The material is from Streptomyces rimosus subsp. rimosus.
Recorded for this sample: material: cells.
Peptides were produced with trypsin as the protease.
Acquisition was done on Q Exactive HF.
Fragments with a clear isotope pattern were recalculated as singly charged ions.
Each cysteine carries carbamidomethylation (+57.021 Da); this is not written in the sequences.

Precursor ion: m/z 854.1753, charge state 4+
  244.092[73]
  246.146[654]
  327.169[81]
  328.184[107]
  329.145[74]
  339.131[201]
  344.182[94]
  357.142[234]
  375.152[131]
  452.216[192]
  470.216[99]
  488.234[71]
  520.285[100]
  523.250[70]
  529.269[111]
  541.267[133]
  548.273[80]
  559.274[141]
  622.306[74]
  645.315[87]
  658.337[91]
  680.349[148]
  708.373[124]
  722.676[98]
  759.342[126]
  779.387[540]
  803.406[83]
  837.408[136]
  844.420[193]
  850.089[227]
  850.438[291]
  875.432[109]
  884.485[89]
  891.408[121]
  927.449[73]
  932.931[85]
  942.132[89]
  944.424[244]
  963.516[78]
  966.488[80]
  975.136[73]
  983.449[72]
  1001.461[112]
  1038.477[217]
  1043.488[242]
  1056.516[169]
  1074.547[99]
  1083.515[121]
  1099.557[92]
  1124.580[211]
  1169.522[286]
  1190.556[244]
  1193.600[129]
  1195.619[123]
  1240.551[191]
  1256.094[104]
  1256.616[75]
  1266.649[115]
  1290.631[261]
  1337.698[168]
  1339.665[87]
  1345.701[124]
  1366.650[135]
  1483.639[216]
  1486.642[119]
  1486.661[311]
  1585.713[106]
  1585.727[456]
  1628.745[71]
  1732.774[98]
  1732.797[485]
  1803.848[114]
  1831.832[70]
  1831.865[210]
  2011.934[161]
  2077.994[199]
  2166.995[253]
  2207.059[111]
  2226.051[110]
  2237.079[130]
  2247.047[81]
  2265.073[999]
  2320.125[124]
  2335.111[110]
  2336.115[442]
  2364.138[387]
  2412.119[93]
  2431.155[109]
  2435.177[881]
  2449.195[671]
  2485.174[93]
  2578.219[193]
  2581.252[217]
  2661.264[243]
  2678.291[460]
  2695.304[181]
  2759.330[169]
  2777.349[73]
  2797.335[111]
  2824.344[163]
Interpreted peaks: 246.146 [y2] | 375.152 [b4] | 488.234 [b5] | 559.274 [b6] | 658.337 [b7] | 844.420 [b8] | 1195.619 [b11] | 1266.649 [b12] | 1337.698 [b13] | 328.184 [y3-NH3] | 1083.515 [y9-NH3] | 357.142 [b4-H2O] | 541.267 [b6-H2O] | 927.449 [b9-H2O]
Hits: {"GSTELAVWTLHAAPGATSEPHSLNHEEVFVVQ": 0.90}
Modifications: none | Molecular formula: C152H229N41O49 | Cleavages seen: 9 of 31 | Protein match: Cupin domain protein (SRIMR7_40195, A0ABY3ZIZ9) | Measured neutral mass: 3412.672 Da